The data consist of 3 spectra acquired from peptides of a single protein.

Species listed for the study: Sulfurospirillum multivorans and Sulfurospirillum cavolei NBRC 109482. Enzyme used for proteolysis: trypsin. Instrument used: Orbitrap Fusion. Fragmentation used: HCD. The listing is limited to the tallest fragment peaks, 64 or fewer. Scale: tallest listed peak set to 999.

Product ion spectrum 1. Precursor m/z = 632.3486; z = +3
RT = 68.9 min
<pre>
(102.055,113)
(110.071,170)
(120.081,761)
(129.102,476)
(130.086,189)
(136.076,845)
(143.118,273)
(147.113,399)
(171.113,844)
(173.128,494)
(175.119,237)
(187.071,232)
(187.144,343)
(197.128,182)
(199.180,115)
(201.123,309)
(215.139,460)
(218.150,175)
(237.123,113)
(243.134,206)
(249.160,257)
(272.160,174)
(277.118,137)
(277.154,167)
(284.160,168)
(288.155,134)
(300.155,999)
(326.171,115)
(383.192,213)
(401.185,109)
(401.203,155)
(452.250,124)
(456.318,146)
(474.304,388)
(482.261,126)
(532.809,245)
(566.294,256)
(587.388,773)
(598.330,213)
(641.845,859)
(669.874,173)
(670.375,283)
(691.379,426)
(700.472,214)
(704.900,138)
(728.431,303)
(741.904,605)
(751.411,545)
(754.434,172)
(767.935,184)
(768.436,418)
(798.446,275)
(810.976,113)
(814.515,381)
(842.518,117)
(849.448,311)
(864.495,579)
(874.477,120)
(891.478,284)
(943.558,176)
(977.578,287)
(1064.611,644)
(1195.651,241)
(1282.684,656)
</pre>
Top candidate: LGELTVSMSIIK[+57.0215]NSFAK [0.90]
Peak identities:
| m/z | ion |
|---|---|
| 102.055 | imm E |
| 120.081 | imm F |
| 129.102 | y1-H2O |
| 130.086 | y1-NH3 |
| 143.118 | a2 |
| 147.113 | y1 |
| 171.113 | b2 |
| 187.071 | internal GE |
| 187.144 | internal LT-CO |
| 197.128 | internal LT-H2O |
| 201.123 | y2-NH3 |
| 215.139 | internal LT |
| 218.150 | y2 |
| 243.134 | internal EL |
| 272.160 | a3 |
| 288.155 | internal TVS |
| 300.155 | b3 |
| 401.203 | internal GELT |
| 452.250 | y4 |
| 532.809 | y9++ |
| 566.294 | y5 |
| 598.330 | y10++ |
| 641.845 | y11++ |
| 691.379 | y12++ |
| 741.904 | y13++ |
| 751.411 | y6 |
| 798.446 | y14++ |
| 864.495 | y7 |
| 891.478 | y16++ |
| 977.578 | y8 |
| 1064.611 | y9 |
| 1195.651 | y10 |
| 1282.684 | y11 |

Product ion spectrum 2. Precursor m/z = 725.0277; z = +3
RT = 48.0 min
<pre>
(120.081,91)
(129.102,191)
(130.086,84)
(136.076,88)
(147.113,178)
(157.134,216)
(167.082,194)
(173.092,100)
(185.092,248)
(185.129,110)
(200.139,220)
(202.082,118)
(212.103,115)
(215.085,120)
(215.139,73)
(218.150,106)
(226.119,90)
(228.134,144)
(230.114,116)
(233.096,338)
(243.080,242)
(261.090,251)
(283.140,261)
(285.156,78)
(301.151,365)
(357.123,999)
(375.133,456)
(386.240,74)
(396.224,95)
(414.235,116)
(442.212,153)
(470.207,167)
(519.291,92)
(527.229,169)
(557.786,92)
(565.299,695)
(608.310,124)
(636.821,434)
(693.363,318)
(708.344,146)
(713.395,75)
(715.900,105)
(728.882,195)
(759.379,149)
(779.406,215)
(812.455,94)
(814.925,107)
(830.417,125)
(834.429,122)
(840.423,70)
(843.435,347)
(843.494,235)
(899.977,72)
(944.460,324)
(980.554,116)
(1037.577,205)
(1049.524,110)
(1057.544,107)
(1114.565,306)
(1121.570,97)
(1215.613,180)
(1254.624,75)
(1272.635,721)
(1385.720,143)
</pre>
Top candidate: EMNLGATAIGTGINAH[+57.0215]PSYAK [0.90]
Peak identities:
| m/z | ion |
|---|---|
| 129.102 | y1-H2O |
| 130.086 | y1-NH3 |
| 136.076 | imm Y |
| 147.113 | y1 |
| 157.134 | internal AI-CO |
| 167.082 | internal PS-H2O |
| 173.092 | internal AT |
| 185.092 | internal PS |
| 185.129 | internal AI |
| 200.139 | y2-H2O |
| 212.103 | internal GAT-H2O |
| 218.150 | y2 |
| 228.134 | internal NL |
| 230.114 | internal GAT |
| 233.096 | a2 |
| 243.080 | b2-H2O |
| 261.090 | b2 |
| 285.156 | internal NLG |
| 301.151 | internal GATA |
| 357.123 | b3-H2O |
| 375.133 | b3 |
| 470.207 | b4-H2O |
| 527.229 | b5-H2O |
| 557.786 | y10++ |
| 565.299 | y5 |
| 608.310 | y11++ |
| 636.821 | y12++ |
| 693.363 | y13++ |
| 728.882 | y14++ |
| 759.379 | y6 |
| 779.406 | y15++ |
| 814.925 | y16++ |
| 830.417 | y7 |
| 834.429 | y17-H2O++ |
| 843.435 | y17++ |
| 899.977 | y18++ |
| 944.460 | y8 |
| 1057.544 | y9 |
| 1114.565 | y10 |
| 1215.613 | y11 |
| 1254.624 | y12-H2O |
| 1272.635 | y12 |
| 1385.720 | y13 |

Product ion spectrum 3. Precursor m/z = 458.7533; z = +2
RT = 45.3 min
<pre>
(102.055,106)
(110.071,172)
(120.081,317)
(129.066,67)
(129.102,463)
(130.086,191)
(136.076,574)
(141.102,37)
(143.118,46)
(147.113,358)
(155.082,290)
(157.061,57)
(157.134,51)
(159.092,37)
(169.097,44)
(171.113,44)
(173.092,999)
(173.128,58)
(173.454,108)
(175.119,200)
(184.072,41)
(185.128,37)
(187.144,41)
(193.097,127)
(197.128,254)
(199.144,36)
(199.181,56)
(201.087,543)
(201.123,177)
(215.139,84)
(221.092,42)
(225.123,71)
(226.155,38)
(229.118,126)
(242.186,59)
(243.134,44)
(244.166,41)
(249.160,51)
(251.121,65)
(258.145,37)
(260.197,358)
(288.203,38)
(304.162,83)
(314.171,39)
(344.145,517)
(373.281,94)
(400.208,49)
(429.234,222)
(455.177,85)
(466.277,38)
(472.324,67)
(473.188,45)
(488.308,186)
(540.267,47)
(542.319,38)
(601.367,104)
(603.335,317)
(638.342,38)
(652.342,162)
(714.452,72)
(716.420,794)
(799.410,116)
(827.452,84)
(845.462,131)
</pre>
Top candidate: AELDDIIK [0.99]
Peak identities:
| m/z | ion |
|---|---|
| 102.055 | imm E |
| 129.102 | y1-H2O |
| 130.086 | y1-NH3 |
| 147.113 | y1 |
| 173.092 | a2 |
| 201.087 | b2 |
| 201.123 | internal LD-CO |
| 215.139 | internal EL-CO |
| 225.123 | internal EL-H2O |
| 229.118 | internal LD |
| 242.186 | y2-H2O |
| 243.134 | internal EL |
| 260.197 | y2 |
| 314.171 | b3 |
| 344.145 | internal LDD |
| 373.281 | y3 |
| 473.188 | internal ELDD |
| 488.308 | y4 |
| 603.335 | y5 |
| 716.420 | y6 |
| 827.452 | y7-H2O |
| 845.462 | y7 |

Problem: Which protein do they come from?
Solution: Aspartate ammonia-lyase (aspA2, A0AA86E0R0, Sulfurospirillum multivorans).

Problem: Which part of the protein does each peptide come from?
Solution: LGELTVSMSIIKNSFAK (157-173), EMNLGATAIGTGINAHPSYAK (224-244), AELDDIIK (448-455).

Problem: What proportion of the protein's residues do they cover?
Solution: 10% (46 of 468 residues).